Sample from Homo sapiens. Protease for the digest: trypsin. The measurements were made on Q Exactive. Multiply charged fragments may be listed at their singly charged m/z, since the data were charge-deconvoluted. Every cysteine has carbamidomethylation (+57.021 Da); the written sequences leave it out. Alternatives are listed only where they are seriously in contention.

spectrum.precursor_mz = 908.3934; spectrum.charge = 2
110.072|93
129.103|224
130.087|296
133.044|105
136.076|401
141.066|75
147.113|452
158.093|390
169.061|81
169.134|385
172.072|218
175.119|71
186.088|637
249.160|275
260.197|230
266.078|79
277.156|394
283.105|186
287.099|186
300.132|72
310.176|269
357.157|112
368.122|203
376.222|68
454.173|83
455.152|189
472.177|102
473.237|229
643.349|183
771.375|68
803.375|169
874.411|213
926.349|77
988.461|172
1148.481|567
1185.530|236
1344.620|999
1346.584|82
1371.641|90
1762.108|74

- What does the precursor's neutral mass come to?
  The m/z less the proton mass (1.00728), all multiplied by 2, is 1814.772 Da.

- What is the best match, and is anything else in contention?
    NANGDPVCNACGLYYK, probability 99%

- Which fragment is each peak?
  129.103 [y1-H2O] | 130.087 [y1-NH3] | 133.044 [Imm-C(cam)] | 136.076 [Imm-Y] | 147.113 [y1] | 158.093 [a2] | 169.061 [b2-NH3] | 172.072 [int NG] | 186.088 [b2] | 249.160 [int LY-CO] | 277.156 [int LY] | 283.105 [b3-NH3] | 287.099 [int NGD] | 300.132 [b3] | 310.176 [y2] | 357.157 [b4] | 454.173 [b5-H2O] | 455.152 [b5-NH3] | 472.177 [b5] | 473.237 [y3] | 643.349 [y5] | 803.375 [y6] | 874.411 [y7] | 988.461 [y8] | 1148.481 [y9] | 1344.620 [y11]

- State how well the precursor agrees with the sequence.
  The calculated value is m/z 908.3931, and the resulting error is +0.4 ppm.